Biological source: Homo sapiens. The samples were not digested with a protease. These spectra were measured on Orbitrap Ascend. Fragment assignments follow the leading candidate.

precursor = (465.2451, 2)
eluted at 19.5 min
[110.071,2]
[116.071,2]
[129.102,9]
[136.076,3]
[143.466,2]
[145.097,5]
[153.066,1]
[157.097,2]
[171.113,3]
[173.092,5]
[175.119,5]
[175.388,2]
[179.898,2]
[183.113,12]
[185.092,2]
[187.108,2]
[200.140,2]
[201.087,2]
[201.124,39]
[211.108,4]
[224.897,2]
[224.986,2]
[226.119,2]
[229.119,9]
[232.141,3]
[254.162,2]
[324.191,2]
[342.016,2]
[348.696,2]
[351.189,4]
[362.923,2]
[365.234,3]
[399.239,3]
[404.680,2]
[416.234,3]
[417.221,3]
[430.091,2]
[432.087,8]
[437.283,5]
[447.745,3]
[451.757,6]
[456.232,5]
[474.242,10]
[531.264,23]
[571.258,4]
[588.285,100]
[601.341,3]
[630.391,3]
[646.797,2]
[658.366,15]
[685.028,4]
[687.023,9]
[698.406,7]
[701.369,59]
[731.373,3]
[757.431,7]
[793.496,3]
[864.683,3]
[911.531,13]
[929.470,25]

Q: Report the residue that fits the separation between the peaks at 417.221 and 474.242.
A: The distance between the peaks is 57.021, which fits the residue mass of glycine (G), 57.021.

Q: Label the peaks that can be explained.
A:
| m/z | ion |
|---|---|
| 171.11 | internal-LG |
| 175.12 | y1 |
| 201.12 | a2 |
| 211.11 | b2-H2O |
| 229.12 | b2 |
| 232.14 | y2 |
| 324.19 | b3-H2O |
| 351.19 | y8 2+ |
| 417.22 | y4 |
| 474.24 | y5 |
| 531.26 | y6 |
| 571.26 | y7-NH3 |
| 588.29 | y7 |
| 701.37 | y8 |

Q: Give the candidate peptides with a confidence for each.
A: EVLGGGGQGR
Estimated probability: 0.99

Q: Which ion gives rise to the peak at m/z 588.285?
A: mz=588.285; ion=y7; description=the last 7 residues (GGGGQGR), charge 1+

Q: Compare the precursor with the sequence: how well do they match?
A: The deviation from the calculated m/z of 465.2436 is +3.2 ppm.

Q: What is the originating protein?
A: Phosphatidylinositol 4-phosphate 3-kinase C2 domain-containing subunit beta (PIK3C2B, O00750), residues 212 to 221.